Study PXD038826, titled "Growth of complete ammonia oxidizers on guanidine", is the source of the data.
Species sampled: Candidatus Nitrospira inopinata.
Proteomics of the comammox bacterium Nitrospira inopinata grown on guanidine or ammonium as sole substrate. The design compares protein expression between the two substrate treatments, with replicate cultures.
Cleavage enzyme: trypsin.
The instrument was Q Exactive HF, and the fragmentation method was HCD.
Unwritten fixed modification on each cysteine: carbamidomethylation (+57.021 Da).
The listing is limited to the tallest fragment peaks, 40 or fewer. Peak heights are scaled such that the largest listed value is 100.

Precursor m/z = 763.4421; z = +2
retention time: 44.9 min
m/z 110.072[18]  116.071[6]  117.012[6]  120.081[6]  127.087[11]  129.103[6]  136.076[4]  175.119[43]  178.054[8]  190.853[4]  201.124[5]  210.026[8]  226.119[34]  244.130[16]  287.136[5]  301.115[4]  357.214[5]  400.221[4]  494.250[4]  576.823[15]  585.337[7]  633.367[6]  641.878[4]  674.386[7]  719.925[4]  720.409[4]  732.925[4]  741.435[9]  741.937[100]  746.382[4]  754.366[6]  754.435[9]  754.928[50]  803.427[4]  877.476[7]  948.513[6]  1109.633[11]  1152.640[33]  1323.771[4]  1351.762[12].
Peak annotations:
y1 +R 175.119
y6 674.386
y7 +E 803.427
y10^2 +PLR 585.337
y11^2 +L 641.878
b2 +[Carbamyl]-TV 244.130
b3 +L 357.214
b10 1109.633
b12 +LE 1351.762
y2-17 287.136
y3-17 400.221
y10-17 1152.640
y10-17^2 576.823
y11-17^2 633.367
b2-18 226.119
a12 1323.771
p-18^2 754.435
p-17^2 754.928
Candidate peptides:
  [Carbamyl]-TVLPLRETGVLER (probable)
Mods: carbamylation on the N-terminus
Theoretical neutral mass: 1524.8624 Da
Share of listed intensity explained: 54%
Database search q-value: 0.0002
Source protein: SnoaL-like domain-containing protein (NITINOP_2811, A0A0S4KTU9)
Species: Candidatus Nitrospira
Observed mass: 1524.870 Da
Order taken from the database: T1-V2, P4-R6, T8-V10, L11-E12